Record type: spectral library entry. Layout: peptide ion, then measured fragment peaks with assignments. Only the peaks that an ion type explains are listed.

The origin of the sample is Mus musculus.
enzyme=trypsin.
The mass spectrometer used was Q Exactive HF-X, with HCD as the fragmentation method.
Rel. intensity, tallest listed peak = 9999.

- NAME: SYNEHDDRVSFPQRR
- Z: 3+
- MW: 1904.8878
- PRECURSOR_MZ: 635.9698
m/z, 相対強度, 帰属
136.076, 1942, immonium Y
157.108, 631, y1-H2O
175.119, 6936, y1
223.108, 9999, a2
244.093, 541, NE internal
251.102, 1572, b2
278.669, 655, y4++
348.119, 285, b3-NH3
365.145, 558, b3
382.222, 235, PQR internal
494.184, 269, b4
523.304, 2283, y8++
552.606, 1564, y13+++
572.306, 1408, y9-NH3++
580.818, 1873, y9++
629.967, 2273, parent-H2O+++
630.297, 5294, parent-NH3+++
706.858, 844, y11++
746.268, 941, b6
762.873, 740, y12-NH3++
771.374, 941, y12++
819.897, 1777, y13-NH3++
828.410, 1400, y13++
861.301, 930, b7
866.394, 1458, b14++
1350.553, 226, b11
Match confidence: 99%

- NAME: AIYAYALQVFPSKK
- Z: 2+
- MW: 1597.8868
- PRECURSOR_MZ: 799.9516
m/z, 相対強度, 帰属
120.081, 2610, immonium F
129.102, 8344, y1-H2O
130.087, 2561, y1-NH3
136.076, 9999, immonium Y
147.113, 4404, y1
313.187, 940, ALQ internal
348.193, 2206, b3
419.228, 1082, b4
459.293, 2671, y4
946.575, 849, y8
1017.626, 865, y9
1180.682, 959, y10
1251.719, 549, y11
1414.757, 372, y12
Match confidence: 99%

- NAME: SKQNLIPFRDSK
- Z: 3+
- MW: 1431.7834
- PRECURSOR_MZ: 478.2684
m/z, 相対強度, 帰属
120.081, 4539, immonium F
129.102, 9199, y1-H2O
147.113, 2229, y1
216.134, 1493, b2
234.145, 2865, y2
243.109, 644, QN internal
341.218, 753, NLI internal
344.192, 600, b3
356.193, 1000, QNL internal
375.204, 1026, y6++
458.234, 1302, b4
516.255, 1245, PFRD internal
554.294, 1299, b5-NH3
571.320, 2636, b5
600.326, 630, b10++
652.343, 539, y5
731.388, 617, y6-H2O
732.374, 716, y6-NH3
749.393, 9999, y6
862.473, 522, y7
Match confidence: 99%